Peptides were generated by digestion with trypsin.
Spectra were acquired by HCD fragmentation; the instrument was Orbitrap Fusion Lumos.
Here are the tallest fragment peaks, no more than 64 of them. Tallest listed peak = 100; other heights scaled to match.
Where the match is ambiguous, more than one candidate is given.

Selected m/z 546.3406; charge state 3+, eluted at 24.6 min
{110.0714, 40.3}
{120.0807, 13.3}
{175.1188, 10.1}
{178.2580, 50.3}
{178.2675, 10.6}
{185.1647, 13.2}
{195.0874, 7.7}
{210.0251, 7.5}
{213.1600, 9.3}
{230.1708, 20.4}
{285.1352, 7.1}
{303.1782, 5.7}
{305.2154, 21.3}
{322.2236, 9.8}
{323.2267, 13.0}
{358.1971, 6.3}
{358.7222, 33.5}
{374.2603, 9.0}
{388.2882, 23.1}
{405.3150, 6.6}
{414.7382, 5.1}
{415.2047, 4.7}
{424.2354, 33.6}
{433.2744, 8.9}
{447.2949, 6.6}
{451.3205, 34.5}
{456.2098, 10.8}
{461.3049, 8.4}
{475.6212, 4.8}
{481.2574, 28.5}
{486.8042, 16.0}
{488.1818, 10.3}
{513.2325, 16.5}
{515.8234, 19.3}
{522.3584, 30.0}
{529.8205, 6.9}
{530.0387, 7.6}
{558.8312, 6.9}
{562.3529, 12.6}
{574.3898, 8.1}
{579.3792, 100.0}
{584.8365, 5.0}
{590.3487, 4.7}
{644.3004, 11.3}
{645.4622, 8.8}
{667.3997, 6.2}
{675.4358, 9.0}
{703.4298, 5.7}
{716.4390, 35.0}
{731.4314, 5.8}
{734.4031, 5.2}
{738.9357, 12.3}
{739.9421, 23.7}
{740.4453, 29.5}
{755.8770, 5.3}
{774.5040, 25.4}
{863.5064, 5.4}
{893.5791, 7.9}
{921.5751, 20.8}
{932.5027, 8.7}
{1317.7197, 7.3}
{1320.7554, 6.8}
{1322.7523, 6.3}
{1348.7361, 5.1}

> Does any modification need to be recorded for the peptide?
Yes (a TMTpro tag on K3 and a TMTpro tag on K9).

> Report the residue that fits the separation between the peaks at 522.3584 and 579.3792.
The interval measures 57.0208 and matches glycine (G), residue mass 57.0215.

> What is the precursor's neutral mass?
That works out to 1636.000 Da: (m/z − 1.00728) × 3.

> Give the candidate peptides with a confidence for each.
VLK[TMTpro]EFHGAK[TMTpro] (99%)

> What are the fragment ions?
110.0714 H immonium
120.0807 F immonium
185.1647 a(2)
195.0874 internal-HG
213.1600 b(2)
285.1352 internal-FH
305.2154 cleaved tag
358.7222 y(4)++
451.3205 y(1)
475.6212 y(7)+++
522.3584 y(2)
529.8205 b(6)++
562.3529 y(3)-NH3
579.3792 y(3)
645.4622 b(3)
675.4358 internal-LK[TMTpro]E
716.4390 y(4)
774.5040 b(4)
863.5064 y(5)
893.5791 a(5)
921.5751 b(5)